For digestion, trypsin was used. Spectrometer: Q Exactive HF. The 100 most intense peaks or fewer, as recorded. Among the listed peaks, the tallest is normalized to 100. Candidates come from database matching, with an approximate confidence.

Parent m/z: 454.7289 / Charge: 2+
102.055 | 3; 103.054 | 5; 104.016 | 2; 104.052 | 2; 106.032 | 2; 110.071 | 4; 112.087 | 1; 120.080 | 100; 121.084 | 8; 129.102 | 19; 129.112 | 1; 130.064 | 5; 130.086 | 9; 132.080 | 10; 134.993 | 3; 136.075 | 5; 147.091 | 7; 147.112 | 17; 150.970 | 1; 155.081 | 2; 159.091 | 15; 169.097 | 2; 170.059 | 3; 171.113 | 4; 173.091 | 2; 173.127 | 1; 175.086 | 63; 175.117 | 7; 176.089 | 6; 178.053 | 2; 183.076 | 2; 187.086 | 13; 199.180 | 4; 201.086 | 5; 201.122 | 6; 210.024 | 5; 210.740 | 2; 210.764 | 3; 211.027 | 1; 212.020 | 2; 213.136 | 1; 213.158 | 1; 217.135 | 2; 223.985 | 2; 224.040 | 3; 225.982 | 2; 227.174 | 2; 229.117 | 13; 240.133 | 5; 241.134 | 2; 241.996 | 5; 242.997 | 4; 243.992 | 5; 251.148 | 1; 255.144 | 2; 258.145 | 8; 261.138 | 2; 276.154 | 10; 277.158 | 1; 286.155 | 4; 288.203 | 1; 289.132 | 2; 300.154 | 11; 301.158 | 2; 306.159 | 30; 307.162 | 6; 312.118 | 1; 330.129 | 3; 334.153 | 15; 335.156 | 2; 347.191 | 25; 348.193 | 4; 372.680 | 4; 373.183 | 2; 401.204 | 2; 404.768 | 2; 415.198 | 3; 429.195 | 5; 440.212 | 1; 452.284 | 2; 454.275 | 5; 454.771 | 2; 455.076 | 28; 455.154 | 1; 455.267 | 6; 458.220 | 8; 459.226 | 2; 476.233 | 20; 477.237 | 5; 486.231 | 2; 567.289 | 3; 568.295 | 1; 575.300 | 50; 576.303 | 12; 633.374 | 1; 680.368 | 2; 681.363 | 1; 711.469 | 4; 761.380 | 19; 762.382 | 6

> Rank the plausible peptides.
1. FWVEAEK (99%)

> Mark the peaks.
- y1 +K, 147.112
- y2 +E, 276.154
- y3 +A, 347.191
- y4 +E, 476.233
- y5 +V, 575.300
- y6 +W, 761.380
- b2 +FW, 334.153
- y1-H2O, 129.102
- y1-NH3, 130.086
- y2-H2O, 258.145
- y4-H2O, 458.220
- y6-NH3(2+), 372.680
- a2, 306.159
- EA-CO internal, 173.091
- EA-H2O internal, 183.076
- EA internal, 201.086
- VE-CO internal, 201.122
- VE internal, 229.117
- WV internal, 286.155
- VEA internal, 300.154
- EAE-H2O internal, 312.118
- EAE internal, 330.129
- WVE internal, 415.198
- VEAE internal, 429.195
- WVEA internal, 486.231
- immonium E, 102.055
- immonium F, 120.080
- immonium W, 159.091
- immonium F 13C, 121.084
- y2 13C, 277.158
- VEA internal 13C, 301.158
- a2 13C, 307.162
- b2 13C, 335.156
- y3 13C, 348.193
- y6-NH3(2+) 13C, 373.183
- y4-H2O 13C, 459.226
- y4 13C, 477.237
- y5 13C, 576.303
- y6 13C, 762.382

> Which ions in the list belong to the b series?
b2.

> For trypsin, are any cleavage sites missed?
None present.

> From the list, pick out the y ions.
y1, y2, y3, y4, y5 and y6.